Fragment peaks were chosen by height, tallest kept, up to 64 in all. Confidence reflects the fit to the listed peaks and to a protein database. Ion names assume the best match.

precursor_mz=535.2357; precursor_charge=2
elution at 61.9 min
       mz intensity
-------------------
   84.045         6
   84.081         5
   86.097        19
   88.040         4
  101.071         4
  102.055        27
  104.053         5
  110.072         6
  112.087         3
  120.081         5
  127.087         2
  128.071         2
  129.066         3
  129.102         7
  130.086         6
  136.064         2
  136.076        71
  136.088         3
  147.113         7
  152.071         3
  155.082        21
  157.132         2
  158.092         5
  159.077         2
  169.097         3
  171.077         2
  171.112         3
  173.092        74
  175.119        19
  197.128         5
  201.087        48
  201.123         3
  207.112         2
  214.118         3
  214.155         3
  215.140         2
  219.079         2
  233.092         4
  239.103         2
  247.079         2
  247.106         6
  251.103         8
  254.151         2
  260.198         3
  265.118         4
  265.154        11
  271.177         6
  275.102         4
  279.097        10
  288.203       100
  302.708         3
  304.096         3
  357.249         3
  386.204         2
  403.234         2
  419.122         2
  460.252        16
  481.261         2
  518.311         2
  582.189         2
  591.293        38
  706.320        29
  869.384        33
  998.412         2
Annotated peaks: 175.119 [y1]; 288.203 [y2]; 403.234 [y3]; 460.252 [y4]; 591.293 [y5]; 706.320 [y6]; 869.384 [y7]; 201.087 [b2]; 158.092 [y1-NH3]; 271.177 [y2-NH3]; 386.204 [y3-NH3]; 173.092 [a2]; 251.103 [internal YD-CO]; 279.097 [internal YD]; 304.096 [internal DMG]; 419.122 [internal DMGD]; 84.045 [imm E-H2O]; 86.097 [imm L/I]; 88.040 [imm D]; 102.055 [imm E]; 104.053 [imm M]; 112.087 [imm R-NH3]; 136.076 [imm Y]
Assignment: AEYDMGDIR
Chance of being right: 0.99
Mods: none | Chemical formula: C44H68N12O17S | Calculated monoisotopic mass: 1068.4546 Da | Protein: Annexin (nex-2, Q27512) | Position in protein: 453-461 | Measured neutral mass: 1068.457 Da | Order not fixed by the main ion series: A1-E2

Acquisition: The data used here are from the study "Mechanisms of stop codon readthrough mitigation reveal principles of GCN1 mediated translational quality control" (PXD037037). The study covers Caenorhabditis elegans and Homo sapiens. The peptides come from proteins digested with trypsin. Mass spectrometer: Q Exactive HF. Fragmentation method: HCD.